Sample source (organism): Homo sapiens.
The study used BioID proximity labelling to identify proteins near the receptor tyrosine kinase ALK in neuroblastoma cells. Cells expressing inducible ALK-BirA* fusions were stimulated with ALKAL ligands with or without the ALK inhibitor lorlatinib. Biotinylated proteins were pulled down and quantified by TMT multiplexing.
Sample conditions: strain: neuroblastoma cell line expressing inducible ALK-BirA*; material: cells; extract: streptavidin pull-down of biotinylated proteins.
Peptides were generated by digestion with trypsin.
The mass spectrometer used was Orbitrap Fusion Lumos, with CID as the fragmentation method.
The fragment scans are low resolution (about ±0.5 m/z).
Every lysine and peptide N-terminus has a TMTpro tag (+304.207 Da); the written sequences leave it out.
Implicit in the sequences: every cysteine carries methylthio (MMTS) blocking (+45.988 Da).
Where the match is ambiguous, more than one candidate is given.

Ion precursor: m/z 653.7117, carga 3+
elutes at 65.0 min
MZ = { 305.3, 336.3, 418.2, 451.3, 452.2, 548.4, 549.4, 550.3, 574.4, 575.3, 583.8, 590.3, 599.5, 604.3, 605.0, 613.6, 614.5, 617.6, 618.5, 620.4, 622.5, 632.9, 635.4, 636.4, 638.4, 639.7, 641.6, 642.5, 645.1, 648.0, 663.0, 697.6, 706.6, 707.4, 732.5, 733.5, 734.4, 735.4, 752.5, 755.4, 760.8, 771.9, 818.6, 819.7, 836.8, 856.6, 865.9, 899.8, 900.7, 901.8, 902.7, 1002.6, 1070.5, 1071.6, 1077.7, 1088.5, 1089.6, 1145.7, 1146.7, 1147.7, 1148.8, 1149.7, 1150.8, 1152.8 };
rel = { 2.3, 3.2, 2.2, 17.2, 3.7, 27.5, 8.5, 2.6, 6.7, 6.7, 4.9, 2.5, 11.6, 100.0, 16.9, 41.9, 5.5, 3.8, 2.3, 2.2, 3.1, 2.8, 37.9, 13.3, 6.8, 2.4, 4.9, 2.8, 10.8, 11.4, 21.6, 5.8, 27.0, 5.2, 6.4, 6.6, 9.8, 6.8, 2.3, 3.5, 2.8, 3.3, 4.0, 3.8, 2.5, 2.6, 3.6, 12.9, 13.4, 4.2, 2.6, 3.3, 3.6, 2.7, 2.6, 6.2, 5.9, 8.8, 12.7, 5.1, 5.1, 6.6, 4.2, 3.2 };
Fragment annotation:
b1	418.2
y1	451.3
y1 iso1	452.2
y2	548.4
y2 iso1	549.4
b8-H2O²⁺	604.3
b8²⁺	613.6
y3	635.4
y3 iso1	636.4
p-H2O³⁺	648.0
b9²⁺	663.0
b10²⁺	706.6
y4	734.4
b7	1088.5
Sequences that fit:
- IVYSFSSHVSPK | 0.99
PTMs: only the fixed ones | Elemental formula: C79[13C]14H145N17[15N]4O24 | Precursor error: +0.5 ppm | Explained intensity: 56% | Backbone bonds with an ion: 6 of 11 | From protein: Protocadherin-18 (PCDH18, Q9HCL0) | Location: 281-292 | Species: Homo sapiens | Residues the ladder does not order: V2-S7